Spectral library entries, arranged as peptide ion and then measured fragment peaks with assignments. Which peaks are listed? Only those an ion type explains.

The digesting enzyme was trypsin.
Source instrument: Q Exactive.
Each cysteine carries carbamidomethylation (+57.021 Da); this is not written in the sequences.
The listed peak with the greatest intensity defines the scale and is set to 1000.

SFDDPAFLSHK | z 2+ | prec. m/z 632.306
110.072, Intensität 132 (imm(H)); 120.081, Intensität 382 (imm(F)); 129.103, Intensität 200 (y1-18); 130.087, Intensität 87 (y1-17); 147.113, Intensität 155 (y1); 207.113, Intensität 1000 (a2)
235.108, Intensität 155 (b2); 266.161, Intensität 68 (y2-18); 284.172, Intensität 119 (y2); 316.166, Intensität 67 (internal PAF); 350.134, Intensität 52 (b3); 371.203, Intensität 90 (y3)
400.227, Intensität 29 (y7^2); 484.286, Intensität 39 (y4); 515.252, Intensität 35 (y9^2); 702.385, Intensität 28 (y6); 799.450, Intensität 221 (y7); 1029.497, Intensität 63 (y9)
Chance of being right: 0.99